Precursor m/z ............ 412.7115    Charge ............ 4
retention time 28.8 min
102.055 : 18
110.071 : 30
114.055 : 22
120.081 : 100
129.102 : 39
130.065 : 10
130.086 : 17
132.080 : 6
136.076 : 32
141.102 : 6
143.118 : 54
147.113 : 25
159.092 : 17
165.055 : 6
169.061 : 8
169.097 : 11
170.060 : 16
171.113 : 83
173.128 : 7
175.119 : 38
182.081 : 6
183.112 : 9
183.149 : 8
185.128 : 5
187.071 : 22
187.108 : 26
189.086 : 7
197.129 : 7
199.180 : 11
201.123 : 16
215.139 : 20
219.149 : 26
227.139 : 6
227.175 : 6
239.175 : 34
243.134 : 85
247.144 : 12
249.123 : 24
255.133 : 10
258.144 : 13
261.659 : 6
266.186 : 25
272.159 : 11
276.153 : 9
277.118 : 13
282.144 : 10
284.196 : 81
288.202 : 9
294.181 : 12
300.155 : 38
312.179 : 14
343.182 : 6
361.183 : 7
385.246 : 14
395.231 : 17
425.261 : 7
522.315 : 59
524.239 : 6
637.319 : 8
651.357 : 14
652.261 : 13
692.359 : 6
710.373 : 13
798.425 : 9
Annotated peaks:
175.12 y1
312.18 y2
425.26 y3
522.32 y4
261.66 y4++
651.36 y5
798.43 y6
652.26 b6
102.06 E immonium
110.07 H immonium
120.08 F immonium
Rank 1: NLHDDGVVFEPIHR
Certainty: 99%
Error: +0.2 ppm; Matched intensity: 24%; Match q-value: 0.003; Neutral mass: 1646.817 Da; Specificity: one end was not made by the enzyme

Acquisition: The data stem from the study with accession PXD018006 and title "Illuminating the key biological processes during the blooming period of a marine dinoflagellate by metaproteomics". This one is from Prorocentrum donghaiense. The sample: material: cells (field phytoplankton); setting: coastal sea, dinoflagellate bloom area; extract: tryptic peptides, high-pH reversed-phase fraction. enzyme=trypsin. Data were collected with HCD fragmentation on Q Exactive HF.